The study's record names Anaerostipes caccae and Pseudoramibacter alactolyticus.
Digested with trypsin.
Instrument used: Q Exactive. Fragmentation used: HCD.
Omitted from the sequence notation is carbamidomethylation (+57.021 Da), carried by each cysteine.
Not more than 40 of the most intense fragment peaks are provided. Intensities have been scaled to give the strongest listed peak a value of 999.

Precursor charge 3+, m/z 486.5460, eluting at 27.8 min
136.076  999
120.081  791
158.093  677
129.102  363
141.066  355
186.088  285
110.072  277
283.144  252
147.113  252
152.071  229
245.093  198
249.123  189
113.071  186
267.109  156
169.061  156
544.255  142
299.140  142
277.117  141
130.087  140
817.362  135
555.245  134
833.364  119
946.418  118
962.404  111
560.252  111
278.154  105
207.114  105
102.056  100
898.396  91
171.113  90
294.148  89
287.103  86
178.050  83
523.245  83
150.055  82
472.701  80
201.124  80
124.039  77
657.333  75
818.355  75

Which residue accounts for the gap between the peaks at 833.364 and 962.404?
Delta = 129.040; match: glutamate (E) (residue mass 129.043).

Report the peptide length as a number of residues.
11 amino acid residues.

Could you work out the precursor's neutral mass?
1456.616 Da, from (m/z − 1.00728) × 3.

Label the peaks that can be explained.
147.113 → y(1) +K
294.148 → y(2) +M[Oxidation]
560.252 → y(4) +HE
833.364 → y(6) +CI
962.404 → y(7) +E
555.245 → y(8)^2 +F
186.088 → b(2) +NA
129.102 → y(1)-18
130.087 → y(1)-17
277.117 → y(2)-17
472.701 → y(7)-18^2
523.245 → y(8)-64^2
169.061 → b(2)-17
158.093 → a(2)
267.109 → internal HE
102.056 → imm E
110.072 → imm H
120.081 → imm F
136.076 → imm Y

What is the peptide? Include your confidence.
NAYFECIHEM[Oxidation]K (prob. 0.99)